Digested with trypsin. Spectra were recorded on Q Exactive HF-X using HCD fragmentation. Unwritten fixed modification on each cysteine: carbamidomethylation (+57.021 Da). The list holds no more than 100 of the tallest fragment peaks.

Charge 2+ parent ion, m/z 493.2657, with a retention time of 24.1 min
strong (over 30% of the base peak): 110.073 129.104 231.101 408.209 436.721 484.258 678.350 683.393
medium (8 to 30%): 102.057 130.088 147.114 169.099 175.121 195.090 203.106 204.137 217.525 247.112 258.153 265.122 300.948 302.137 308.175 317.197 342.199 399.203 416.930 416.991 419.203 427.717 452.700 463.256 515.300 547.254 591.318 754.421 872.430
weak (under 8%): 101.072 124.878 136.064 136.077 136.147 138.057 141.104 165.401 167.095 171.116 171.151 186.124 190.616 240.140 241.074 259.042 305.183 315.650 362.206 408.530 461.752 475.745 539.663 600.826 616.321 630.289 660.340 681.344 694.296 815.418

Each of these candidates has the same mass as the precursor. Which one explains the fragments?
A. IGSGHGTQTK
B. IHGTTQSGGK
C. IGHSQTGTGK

C, IGHSQTGTGK. How many b and y ions does each candidate match? 5 for A, 6 for B and 13 for C.

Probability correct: 0.99
Fragment matches: 408.209 (y8^2+), 678.350 (y7), 436.721 (y9^2+), 110.073 (Imm-H), 129.104 (y1-H2O), 484.258 (prec-H2O^2+), 399.203 (y8-H2O^2+), 308.175 (b3), 427.717 (y9-H2O^2+), 195.090 (int(GH)), 147.114 (y1), 204.137 (y2), 872.430 (y9), 463.256 (y5), 591.318 (y6), 130.088 (y1-NH3), 681.344 (b7), 186.124 (y2-H2O), 362.206 (y4), 660.340 (y7-H2O), 101.072 (Imm-Q), 305.183 (y3), 171.116 (b2), 167.095 (int(GH-CO)), 815.418 (y8)